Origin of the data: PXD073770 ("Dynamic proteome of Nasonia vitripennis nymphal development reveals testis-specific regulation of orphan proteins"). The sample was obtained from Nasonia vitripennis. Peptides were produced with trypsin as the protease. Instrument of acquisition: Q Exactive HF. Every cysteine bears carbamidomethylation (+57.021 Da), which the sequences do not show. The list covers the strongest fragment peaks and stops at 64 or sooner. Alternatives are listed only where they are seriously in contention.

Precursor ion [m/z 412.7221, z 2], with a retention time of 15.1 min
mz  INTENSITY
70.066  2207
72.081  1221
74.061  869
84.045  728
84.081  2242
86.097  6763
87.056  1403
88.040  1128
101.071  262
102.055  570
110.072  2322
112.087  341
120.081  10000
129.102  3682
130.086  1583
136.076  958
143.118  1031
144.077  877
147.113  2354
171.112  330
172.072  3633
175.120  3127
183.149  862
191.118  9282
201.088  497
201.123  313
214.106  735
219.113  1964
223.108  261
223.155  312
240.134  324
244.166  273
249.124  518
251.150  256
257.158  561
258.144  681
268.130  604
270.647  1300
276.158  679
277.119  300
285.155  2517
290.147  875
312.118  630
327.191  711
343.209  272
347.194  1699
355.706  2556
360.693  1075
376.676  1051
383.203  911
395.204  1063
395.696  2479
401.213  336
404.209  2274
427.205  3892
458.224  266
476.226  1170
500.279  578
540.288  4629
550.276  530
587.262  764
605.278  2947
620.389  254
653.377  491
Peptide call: NGLLHDR, 99%
Modified residues: none
Elemental formula: C34H57N13O11
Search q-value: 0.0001
Precursor neutral mass: 823.430 Da
Fragment ions: 86.097: immonium L/I, 540.288: y4, 427.205: y3, 172.072: b2, 175.120: y1, 355.706: y6++, 285.155: b3, 110.072: immonium H, 404.209: precursor-NH3++, 347.194: y6-NH3++, 87.056: a1, 270.647: y4++, 88.040: immonium D, 144.077: a2, 290.147: y2, 327.191: y5++, 268.130: b3-NH3, 257.158: a3, 653.377: y5, 112.087: immonium R-NH3